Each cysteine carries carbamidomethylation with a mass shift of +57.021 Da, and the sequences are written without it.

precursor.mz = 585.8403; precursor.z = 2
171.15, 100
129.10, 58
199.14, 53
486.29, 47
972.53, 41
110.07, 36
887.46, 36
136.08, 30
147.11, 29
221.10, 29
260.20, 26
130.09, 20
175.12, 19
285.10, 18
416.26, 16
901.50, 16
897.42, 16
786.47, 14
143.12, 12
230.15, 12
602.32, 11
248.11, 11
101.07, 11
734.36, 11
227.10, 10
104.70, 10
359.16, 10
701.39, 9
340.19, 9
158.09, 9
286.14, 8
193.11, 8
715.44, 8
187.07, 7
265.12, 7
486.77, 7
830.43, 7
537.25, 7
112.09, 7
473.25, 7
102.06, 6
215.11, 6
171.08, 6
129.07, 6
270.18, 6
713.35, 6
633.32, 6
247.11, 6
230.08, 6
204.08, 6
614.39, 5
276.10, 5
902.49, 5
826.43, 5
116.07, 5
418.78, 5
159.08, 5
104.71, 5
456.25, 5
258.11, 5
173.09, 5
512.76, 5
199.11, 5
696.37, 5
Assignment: VVADATKPEIK
Estimated probability: 0.99
Other possibilities: none close
Monoisotopic mass: 1169.6656 Da | Share of listed intensity explained: 56% | Protein match: Large ribosomal subunit protein uL23 (rplW, Q7WRC3) | Location: 33-43 | Taxon: Bordetella bronchiseptica | Observed mass: 1169.666 Da
Peak assignments: 102.06 imm E, 129.10 y1-H2O, 130.09 y1-NH3, 147.11 y1, 159.08 int. AD-CO, 171.15 a2, 173.09 int. AT, 187.07 int. AD, 199.11 int. PE-CO, 199.14 b2, 227.10 int. PE, 230.15 int. TK, 258.11 int. ADA, 260.20 y2, 270.18 b3, 286.14 int. VAD, 340.19 int. PEI, 359.16 int. ADAT, 456.25 b5, 486.29 y4, 486.77 y9++, 614.39 y5, 715.44 y6, 786.47 y7, 901.50 y8, 972.53 y9

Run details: This sample is of Bordetella bronchiseptica origin. Recorded for this sample: material: cells; medium: Stainer-Scholte medium. Digestion enzyme: trypsin. MS instrument: Q Exactive.